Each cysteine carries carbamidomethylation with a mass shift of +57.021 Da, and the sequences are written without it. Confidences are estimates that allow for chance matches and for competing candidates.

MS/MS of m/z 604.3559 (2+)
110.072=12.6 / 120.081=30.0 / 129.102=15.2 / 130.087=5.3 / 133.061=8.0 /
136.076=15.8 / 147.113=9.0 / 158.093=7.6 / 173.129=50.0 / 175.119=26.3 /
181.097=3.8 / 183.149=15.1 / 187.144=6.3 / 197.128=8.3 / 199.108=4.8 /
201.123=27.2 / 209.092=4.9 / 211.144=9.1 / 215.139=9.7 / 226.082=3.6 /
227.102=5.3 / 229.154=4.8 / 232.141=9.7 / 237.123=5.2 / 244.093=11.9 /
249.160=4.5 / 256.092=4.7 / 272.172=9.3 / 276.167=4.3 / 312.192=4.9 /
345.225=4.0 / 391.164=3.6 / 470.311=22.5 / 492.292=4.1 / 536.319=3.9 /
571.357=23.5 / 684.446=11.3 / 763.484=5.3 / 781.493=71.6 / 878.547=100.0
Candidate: SLEPPITPVVR
Confidence: 0.99
Competing matches: none
Monoisotopic mass: 1206.6972 Da | Precursor mass error: +0.0 ppm | Intensity explained: 71% | Bonds covered: 7 of 10 | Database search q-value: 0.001 | Order not shown by the fragments: S1-L2, P8-V10
Peaks accounted for: 158.093 (y1-NH3), 173.129 (a2), 175.119 (y1), 181.097 (int. TP-H2O), 183.149 (int. PI-CO), 187.144 (int. IT-CO), 197.128 (int. PV), 199.108 (int. TP), 201.123 (b2), 209.092 (int. EP-H2O), 211.144 (int. PI), 215.139 (int. IT), 227.102 (int. EP), 312.192 (int. PIT), 470.311 (y4), 571.357 (y5), 684.446 (y6), 763.484 (y7-H2O), 781.493 (y7), 878.547 (y8)

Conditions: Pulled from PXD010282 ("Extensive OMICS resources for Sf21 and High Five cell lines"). Organisms in this study: Spodoptera frugiperda and Trichoplusia ni. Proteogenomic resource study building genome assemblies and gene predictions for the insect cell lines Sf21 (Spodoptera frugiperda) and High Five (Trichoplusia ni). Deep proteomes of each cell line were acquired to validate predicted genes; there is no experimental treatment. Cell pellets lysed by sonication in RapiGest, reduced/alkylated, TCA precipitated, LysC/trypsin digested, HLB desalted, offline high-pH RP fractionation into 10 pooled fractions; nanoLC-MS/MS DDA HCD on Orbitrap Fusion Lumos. Conditions of this sample: strain: Sf21; material: cells; extract: tryptic peptides, high pH reversed-phase prefractionated; method: MaxQuant Andromeda peak list, HCD FTMS. The protease here was trypsin. Fragments with a clear isotope pattern were recalculated as singly charged ions.